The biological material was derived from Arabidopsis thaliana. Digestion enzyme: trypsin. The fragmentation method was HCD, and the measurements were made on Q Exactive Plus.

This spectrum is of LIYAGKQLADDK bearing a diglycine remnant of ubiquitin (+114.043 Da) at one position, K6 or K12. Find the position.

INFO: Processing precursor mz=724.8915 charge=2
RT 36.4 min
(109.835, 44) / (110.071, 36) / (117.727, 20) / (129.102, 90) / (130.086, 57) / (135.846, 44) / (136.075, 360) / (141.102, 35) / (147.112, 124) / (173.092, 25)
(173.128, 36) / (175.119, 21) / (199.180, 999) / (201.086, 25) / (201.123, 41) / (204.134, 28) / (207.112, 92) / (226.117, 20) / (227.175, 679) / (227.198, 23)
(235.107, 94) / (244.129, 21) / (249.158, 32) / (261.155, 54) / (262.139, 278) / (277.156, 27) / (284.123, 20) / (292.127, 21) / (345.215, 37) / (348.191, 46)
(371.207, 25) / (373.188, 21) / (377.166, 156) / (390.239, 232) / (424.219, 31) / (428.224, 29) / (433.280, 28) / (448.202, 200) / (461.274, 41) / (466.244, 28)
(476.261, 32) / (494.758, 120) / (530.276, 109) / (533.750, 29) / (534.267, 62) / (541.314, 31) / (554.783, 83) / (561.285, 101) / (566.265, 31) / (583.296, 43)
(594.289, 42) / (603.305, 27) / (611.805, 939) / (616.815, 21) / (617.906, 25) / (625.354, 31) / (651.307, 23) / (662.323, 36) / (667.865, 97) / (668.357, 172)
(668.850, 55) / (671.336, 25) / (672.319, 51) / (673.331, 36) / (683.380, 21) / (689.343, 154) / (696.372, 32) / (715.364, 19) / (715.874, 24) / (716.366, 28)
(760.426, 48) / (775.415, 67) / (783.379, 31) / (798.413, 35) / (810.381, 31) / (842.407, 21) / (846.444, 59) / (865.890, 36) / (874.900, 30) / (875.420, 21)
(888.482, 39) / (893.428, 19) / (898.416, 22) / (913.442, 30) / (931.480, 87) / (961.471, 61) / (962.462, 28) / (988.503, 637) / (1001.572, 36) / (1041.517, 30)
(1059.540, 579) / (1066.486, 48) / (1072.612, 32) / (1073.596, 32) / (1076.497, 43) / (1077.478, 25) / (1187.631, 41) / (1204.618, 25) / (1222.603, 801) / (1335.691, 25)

y2+ at 262.139, y3+ at 377.166 and y4+ at 448.202 can be explained by K6 but not by K12. LIYAGK(gg)QLADDK, modified at K6.

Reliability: 99%
What each peak is: 199.180 -> a2+, 611.805 -> y10++, 1222.603 -> y10+, 227.175 -> b2+, 988.503 -> y8+, 1059.540 -> y9+, 136.075 -> Imm-Y, 262.139 -> y2+, 390.239 -> b3+, 448.202 -> y4+, 377.166 -> y3+, 689.343 -> y6+, 147.112 -> y1+, 494.758 -> y8++, 530.276 -> y9++, 561.285 -> y5+, 235.107 -> int(YA), 207.112 -> int(YA-CO), 129.102 -> y1-H2O+, 931.480 -> y7+, 534.267 -> int(YAGK(gg)), 130.086 -> y1-NH3+, 672.319 -> y6-NH3+, 760.426 -> b6+, 348.191 -> int(IYA), 1187.631 -> b10+, 461.274 -> b4+, 1001.572 -> b8+, 249.158 -> int(IY-CO), 1072.612 -> b9+, 428.224 -> int(GK(gg)Q), 433.280 -> a4+, 466.244 -> y7++, 277.156 -> int(IY), 671.336 -> y6-H2O+, 1335.691 -> y11+, 292.127 -> int(YAG), 244.129 -> y2-H2O+